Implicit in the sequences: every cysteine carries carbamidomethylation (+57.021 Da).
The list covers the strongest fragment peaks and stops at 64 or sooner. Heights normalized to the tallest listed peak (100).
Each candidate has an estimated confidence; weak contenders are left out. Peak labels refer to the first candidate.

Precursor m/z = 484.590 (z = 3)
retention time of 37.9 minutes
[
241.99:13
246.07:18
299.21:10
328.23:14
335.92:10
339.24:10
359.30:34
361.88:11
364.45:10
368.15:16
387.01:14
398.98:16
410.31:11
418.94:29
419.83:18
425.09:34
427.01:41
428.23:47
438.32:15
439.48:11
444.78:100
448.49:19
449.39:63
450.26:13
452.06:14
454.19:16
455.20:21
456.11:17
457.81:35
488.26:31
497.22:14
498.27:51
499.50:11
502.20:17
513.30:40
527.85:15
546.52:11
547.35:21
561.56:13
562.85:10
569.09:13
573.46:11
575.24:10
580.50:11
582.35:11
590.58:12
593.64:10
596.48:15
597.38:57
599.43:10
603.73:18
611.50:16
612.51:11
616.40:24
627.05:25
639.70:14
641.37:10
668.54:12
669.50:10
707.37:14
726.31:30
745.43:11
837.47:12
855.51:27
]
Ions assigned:
359.30,y3 +IAR
488.26,y4 +E
616.40,y5 +Q
364.45,y6++ +E(-18.01)
855.51,y7 +Q
428.23,y7++
513.30,y9++ +AV
562.85,y10++ +V
627.05,y11++ +Q
328.23,b3 +AQQ
498.27,b5 +VA
597.38,b6 +V
299.21,b6++
418.94,b8++ +QE(-18.01)
547.35,b10++ +QE
707.37,b7-H2O
What it could be:
#1 AQQVAVQE(-18.01)QEIAR, 75%
#2 other, 25%

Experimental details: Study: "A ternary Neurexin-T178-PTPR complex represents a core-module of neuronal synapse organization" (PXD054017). The study's record names Mus musculus and Rattus norvegicus. Protease used: trypsin. Fragmentation method: CID. Fragment m/z values are accurate only to about 0.5.